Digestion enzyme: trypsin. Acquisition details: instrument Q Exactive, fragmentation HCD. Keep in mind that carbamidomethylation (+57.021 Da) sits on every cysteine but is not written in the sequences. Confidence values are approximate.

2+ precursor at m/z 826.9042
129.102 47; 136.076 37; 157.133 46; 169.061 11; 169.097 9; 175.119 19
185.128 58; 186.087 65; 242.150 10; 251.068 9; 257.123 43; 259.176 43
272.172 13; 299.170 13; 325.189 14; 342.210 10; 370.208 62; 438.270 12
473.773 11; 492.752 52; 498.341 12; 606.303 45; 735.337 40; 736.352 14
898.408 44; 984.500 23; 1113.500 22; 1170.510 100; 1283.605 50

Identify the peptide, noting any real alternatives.
LAGQLGSQYESCALR
Probability correct: 99%

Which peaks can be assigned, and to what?
175.119 is y1 | 606.303 is y5 | 898.408 is y7 | 1113.500 is y9 | 1170.510 is y10 | 1283.605 is y11 | 185.128 is b2 | 242.150 is b3 | 370.208 is b4 | 342.210 is y3-NH3 | 157.133 is a2 | 186.087 is int GQ | 257.123 is int AGQ | 299.170 is int GQL | 136.076 is immonium Y

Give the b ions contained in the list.
b2, b3 and b4.

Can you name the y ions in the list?
y1, y5, y7, y9, y10 and y11.

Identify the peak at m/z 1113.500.
Identity of m/z 1113.500: y9 - the last 9 residues (SQYESCALR), charge 1+.